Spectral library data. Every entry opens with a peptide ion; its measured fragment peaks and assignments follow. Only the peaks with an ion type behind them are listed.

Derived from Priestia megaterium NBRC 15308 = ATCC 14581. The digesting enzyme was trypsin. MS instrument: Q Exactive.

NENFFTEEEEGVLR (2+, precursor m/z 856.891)
BEGIN PEAKS
120.081 | 53 Imm-F
175.119 | 39 y1
216.097 | 7 a2
226.083 | 42 b2-H2O
227.066 | 25 b2-NH3
234.123 | 13 int(NF-CO)
244.092 | 100 b2
262.117 | 13 int(NF)
288.204 | 12 y2
341.108 | 8 b3-NH3
358.136 | 33 b3
444.295 | 54 y4
505.203 | 14 b4
573.337 | 17 y5
702.380 | 41 y6
813.412 | 13 y7-H2O
831.423 | 17 y7
942.461 | 14 y8-H2O
960.457 | 25 y8
1061.503 | 91 y9
1208.581 | 62 y10
1355.649 | 9 y11
END PEAKS
Assignment confidence: 0.99

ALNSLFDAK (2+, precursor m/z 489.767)
BEGIN PEAKS
84.081 | 9 Imm-K-NH3
86.097 | 100 Imm-L/I
87.056 | 8 Imm-N
120.081 | 17 Imm-F
129.102 | 12 y1-H2O
130.086 | 6 y1-NH3
147.113 | 7 y1
157.133 | 82 a2
185.128 | 13 b2
200.140 | 2 y2-H2O
201.123 | 6 y2-NH3
202.083 | 3 int(NS)
218.150 | 12 y2
228.134 | 2 int(LN)
315.167 | 2 y3-H2O
333.177 | 2 y3
480.244 | 3 y4
END PEAKS
Assignment confidence: 0.99

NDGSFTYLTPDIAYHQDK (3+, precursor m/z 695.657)
BEGIN PEAKS
202.083 | 21 a2
212.067 | 9 b2-H2O
213.051 | 25 b2-NH3
213.087 | 32 int(PD)
215.139 | 13 int(LT)
230.077 | 52 b2
237.123 | 42 int(TY-CO)
249.160 | 23 int(YL-CO)
265.118 | 27 int(TY)
266.124 | 31 int(HQ)
270.071 | 18 b3-NH3
277.155 | 12 int(YL)
287.099 | 9 b3
301.129 | 15 int(YH)
326.171 | 10 int(PDI)
356.121 | 11 b4-H2O
372.184 | 12 y3-H2O
373.170 | 19 y3-NH3
378.203 | 9 int(TYL)
390.197 | 18 y3
509.241 | 14 y4-H2O
527.256 | 53 y4
690.319 | 42 y5
697.330 | 20 int(PDIAYH)
761.357 | 37 y6
874.441 | 40 y7
989.473 | 17 y8
1086.520 | 100 y9
1187.576 | 12 y10
END PEAKS
Assignment confidence: 0.99

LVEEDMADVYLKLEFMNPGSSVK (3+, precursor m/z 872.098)
BEGIN PEAKS
185.165 | 98 a2
201.123 | 7 int(VE-CO)
213.159 | 30 b2
229.118 | 7 int(VE)
242.186 | 6 int(LK)
243.134 | 9 int(LE)
286.140 | 7 int(ADV)
318.111 | 14 int(DMA)
333.212 | 8 y3
356.108 | 28 int(EED-H2O)
374.119 | 9 int(EED)
378.165 | 10 int(DVY)
420.245 | 6 y4
433.139 | 11 int(DMAD)
556.308 | 12 y6-H2O
574.319 | 100 y6
688.363 | 26 y7
819.404 | 15 y8
966.472 | 33 y9
1077.503 | 6 y10-H2O
1095.514 | 31 y10
1208.598 | 43 y11
1336.690 | 33 y12
1449.771 | 13 y13
1612.841 | 13 y14
END PEAKS
Assignment confidence: 0.99

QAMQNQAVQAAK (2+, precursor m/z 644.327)
BEGIN PEAKS
101.071 | 36 a1
104.053 | 100 Imm-M
129.102 | 73 y1-H2O
130.086 | 46 y1-NH3
147.113 | 48 y1
172.108 | 35 a2
182.092 | 45 b2-H2O
183.076 | 17 b2-NH3
200.103 | 41 b2
200.140 | 8 y2-H2O
218.150 | 36 y2
228.134 | 14 int(VQ)
243.108 | 20 int(QN)
260.106 | 18 int(MQ)
289.186 | 43 y3
299.171 | 15 int(QAV)
313.135 | 16 b3-H2O
314.116 | 41 b3-NH3
331.143 | 28 b3
399.231 | 13 y4-H2O
400.218 | 41 y4-NH3
417.247 | 25 y4
516.312 | 15 y5
587.349 | 30 y6
683.288 | 9 b6-H2O
698.383 | 8 y7-NH3
754.329 | 22 b7-H2O
755.319 | 9 b7-NH3
829.444 | 16 y8
940.477 | 10 y9-NH3
END PEAKS
Assignment confidence: 0.99

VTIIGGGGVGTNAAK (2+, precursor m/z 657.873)
BEGIN PEAKS
129.102 | 10 y1-H2O
130.086 | 6 y1-NH3
147.113 | 10 y1
171.113 | 5 int(IG)
173.128 | 20 a2
183.113 | 52 b2-H2O
187.144 | 16 int(TI-CO)
197.128 | 5 int(TI-H2O)
199.180 | 35 int(II-CO)
201.123 | 30 b2
215.139 | 14 int(TI)
218.150 | 6 y2
227.175 | 6 int(II)
289.187 | 4 y3
296.197 | 100 b3-H2O
310.212 | 9 int(TII-H2O)
314.209 | 6 b3
328.223 | 6 int(TII)
344.156 | 4 int(GTNA)
403.229 | 6 y4
561.299 | 22 y6
717.389 | 5 y8
774.412 | 7 y9
831.429 | 12 y10
871.427 | 4 y11-NH3
888.452 | 43 y11
1001.533 | 9 y12
END PEAKS
Assignment confidence: 0.99